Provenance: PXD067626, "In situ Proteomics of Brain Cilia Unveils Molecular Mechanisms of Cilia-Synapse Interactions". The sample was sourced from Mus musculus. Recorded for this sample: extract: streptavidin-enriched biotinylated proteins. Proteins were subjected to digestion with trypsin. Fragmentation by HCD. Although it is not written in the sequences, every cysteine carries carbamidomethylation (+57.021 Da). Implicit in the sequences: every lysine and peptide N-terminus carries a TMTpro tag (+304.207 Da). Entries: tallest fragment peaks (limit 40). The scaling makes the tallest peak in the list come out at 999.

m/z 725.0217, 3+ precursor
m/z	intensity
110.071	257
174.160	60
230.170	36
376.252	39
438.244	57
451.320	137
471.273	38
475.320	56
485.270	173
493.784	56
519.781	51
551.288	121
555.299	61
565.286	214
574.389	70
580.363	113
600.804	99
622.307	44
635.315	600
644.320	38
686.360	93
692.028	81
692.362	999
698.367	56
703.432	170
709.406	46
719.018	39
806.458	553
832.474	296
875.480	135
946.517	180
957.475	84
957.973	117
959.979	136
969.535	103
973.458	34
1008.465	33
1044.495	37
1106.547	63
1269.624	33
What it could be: {"AVVEEHCAS[Phospho]PEEK": "high"}
Mods: phosphorylation on S9 | Formula: C77[13C]14H148N19[15N]4O33PS | Theoretical neutral mass: 2172.0419 Da | Precursor error: +0.6 ppm | Bond coverage: 12 of 12 | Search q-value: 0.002 | Species: Mus musculus
Peak identities: 110.07 = imm(H), 376.25 = b1, 438.24 = y5-H3PO4^2, 451.32 = y1, 475.32 = b2, 485.27 = b6^2, 565.29 = b7^2, 574.39 = b3, 580.36 = y2, 600.80 = b8^2, 622.31 = y8-H3PO4^2, 635.32 = b9-H3PO4^2, 692.36 = precursor-H3PO4^3, 703.43 = b4, 709.41 = y3, 719.02 = precursor-H2O^3, 806.46 = y4, 832.47 = b5, 875.48 = y5-H3PO4, 946.52 = y6-H3PO4, 969.54 = b6, 973.46 = y5, 1044.50 = y6, 1106.55 = y7-H3PO4, 1269.62 = b9-H3PO4